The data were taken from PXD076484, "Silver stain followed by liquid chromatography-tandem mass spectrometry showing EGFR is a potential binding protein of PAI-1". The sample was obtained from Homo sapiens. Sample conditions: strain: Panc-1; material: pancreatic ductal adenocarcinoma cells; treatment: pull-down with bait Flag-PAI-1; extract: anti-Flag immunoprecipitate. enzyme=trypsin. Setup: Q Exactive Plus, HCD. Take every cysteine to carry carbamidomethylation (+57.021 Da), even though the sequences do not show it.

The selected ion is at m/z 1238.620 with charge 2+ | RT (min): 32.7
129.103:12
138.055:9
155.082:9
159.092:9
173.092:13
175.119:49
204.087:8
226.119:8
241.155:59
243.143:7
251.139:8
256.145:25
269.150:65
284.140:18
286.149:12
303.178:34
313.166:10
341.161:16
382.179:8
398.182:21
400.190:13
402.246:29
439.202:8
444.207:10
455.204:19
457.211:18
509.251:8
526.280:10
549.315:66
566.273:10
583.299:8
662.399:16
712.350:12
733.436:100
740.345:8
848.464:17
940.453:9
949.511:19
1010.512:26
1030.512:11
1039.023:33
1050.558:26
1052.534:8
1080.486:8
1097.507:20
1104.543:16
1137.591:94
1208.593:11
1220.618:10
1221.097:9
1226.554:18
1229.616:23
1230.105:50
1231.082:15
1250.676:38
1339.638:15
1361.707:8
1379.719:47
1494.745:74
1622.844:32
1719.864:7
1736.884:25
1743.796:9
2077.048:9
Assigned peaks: 155.082 GP internal | 159.092 W immonium | 175.119 y1+ | 241.155 a2+ | 251.139 b2-H2O+ | 256.145 PW-CO internal | 269.150 b2+ | 284.140 PW internal | 286.149 y2-NH3+ | 303.178 y2+ | 341.161 GPW internal | 382.179 b3-H2O+ | 398.182 PWN internal | 400.190 b3+ | 402.246 y3+ | 439.202 b4-H2O+ | 455.204 GPWN internal | 457.211 b4+ | 526.280 PWNK internal | 549.315 y4+ | 662.399 y5+ | 712.350 a6+ | 733.436 y6+ | 740.345 b6+ | 848.464 y7+ | 949.511 y8+ | 1010.512 y17++ | 1030.512 y18-NH3++ | 1039.023 y18++ | 1050.558 y9+ | 1080.486 b9-NH3+ | 1097.507 b9+ | 1104.543 y19++ | 1137.591 y10+ | 1226.554 b10+ | 1229.616 precursor-H2O++ | 1230.105 precursor-NH3++ | 1250.676 y11+ | 1339.638 b11+ | 1361.707 y12-H2O+ | 1379.719 y12+ | 1494.745 y13+ | 1622.844 y14+ | 1719.864 y15-NH3+ | 1736.884 y15+ | 1743.796 b15+ | 2077.048 y18+
Peptide candidates: {"(+26.02)-ELMGPWNKDEISTTDAIFVQR": 0.75, "another sequence or form": 0.25}